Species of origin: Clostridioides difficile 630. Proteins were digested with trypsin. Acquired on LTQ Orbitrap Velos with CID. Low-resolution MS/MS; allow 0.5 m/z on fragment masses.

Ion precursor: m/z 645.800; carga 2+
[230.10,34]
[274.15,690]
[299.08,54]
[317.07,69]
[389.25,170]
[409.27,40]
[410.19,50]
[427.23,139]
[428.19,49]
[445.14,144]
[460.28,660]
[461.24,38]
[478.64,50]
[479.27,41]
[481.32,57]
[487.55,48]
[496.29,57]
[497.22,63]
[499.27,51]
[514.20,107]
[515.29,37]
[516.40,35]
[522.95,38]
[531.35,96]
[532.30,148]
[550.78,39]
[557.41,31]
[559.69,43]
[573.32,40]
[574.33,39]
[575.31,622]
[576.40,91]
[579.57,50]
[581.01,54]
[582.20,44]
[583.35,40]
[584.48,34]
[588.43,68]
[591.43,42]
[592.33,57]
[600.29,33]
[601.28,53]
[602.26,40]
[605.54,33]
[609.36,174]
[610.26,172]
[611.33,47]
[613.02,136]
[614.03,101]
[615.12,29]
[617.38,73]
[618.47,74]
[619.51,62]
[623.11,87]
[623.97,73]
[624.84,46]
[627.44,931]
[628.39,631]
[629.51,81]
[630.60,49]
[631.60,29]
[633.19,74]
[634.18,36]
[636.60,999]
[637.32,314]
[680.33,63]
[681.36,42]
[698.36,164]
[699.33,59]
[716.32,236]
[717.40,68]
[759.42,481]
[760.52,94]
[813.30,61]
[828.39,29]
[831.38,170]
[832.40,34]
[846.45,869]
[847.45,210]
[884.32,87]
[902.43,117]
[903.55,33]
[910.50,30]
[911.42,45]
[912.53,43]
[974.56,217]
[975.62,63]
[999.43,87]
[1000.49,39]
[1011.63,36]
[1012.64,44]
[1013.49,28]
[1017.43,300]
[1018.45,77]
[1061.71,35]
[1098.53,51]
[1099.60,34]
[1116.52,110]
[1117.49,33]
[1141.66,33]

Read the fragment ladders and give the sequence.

Charge 2+ and m/z 645.800 put the neutral mass of the precursor at 1289.585 Da.

Series: y; read from: C-terminus; start: water plus a proton (19.018):
y2 274.15: +255.13 = a gap that fits R + V (order open)
y3 389.25: +115.10 = D
y4 460.28: +71.03 = A
y5 575.31: +115.03 = D
y7 759.42: +184.11 = a gap that fits A + L/I, or P + S (order open)
y8 846.45: +87.03 = S
y9 974.56: +128.11 = K/Q
The last y ion falls 316.03 short of MH+, which corresponds to a gap, left open

b ions read from the N-terminal end; the starting point is a proton (1.007):
b 230.10: +229.09 = a gap that fits D + N, or K/Q + T (order open)
b 317.07: +86.97 = S
b 445.14: +128.07 = K/Q
b 532.30: +87.16 = S
b 716.32: +184.02 = a gap that fits A + L/I, or P + S (order open)
b 831.38: +115.06 = D
b 902.43: +71.05 = A
b 1017.43: +115.00 = D
b 1116.52: +99.09 = V
Last b -> MH+ - H2O (whole peptide): 156.06 = R

Reading, N- to C-terminus: {229.09}S(K/Q)S{184.02}DADVR (unresolved stretches are given as masses).

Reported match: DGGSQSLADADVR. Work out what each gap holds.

229.09: DGG, 229.070 by calculation
184.02: LA, 184.121 by calculation
Calculated mass 1289.585 Da; observed 1289.585 Da.

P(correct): 0.99
Identified fragments:
- 230.10: b_3
- 274.15: y_2
- 299.08: b_4-18
- 317.07: b_4
- 389.25: y_3
- 427.23: b_5-18
- 445.14: b_5
- 460.28: y_4
- 461.24: y_4 M+1
- 514.20: b_6-18
- 531.35: y_10(2+)
- 532.30: b_6
- 575.31: y_5
- 576.40: y_5 M+1
- 636.60: parent-18(2+)
- 698.36: b_8-18
- 716.32: b_8
- 717.40: b_8 M+1
- 759.42: y_7
- 760.52: y_7 M+1
- 813.30: b_9-18
- 831.38: b_9
- 832.40: b_9 M+1
- 846.45: y_8
- 847.45: y_8 M+1
- 884.32: b_10-18
- 902.43: b_10
- 903.55: b_10 M+1
- 974.56: y_9
- 975.62: y_9 M+1
- 999.43: b_11-18
- 1017.43: b_11
- 1018.45: b_11 M+1
- 1098.53: b_12-18
- 1099.60: b_12-18 M+1
- 1116.52: b_12
- 1117.49: b_12 M+1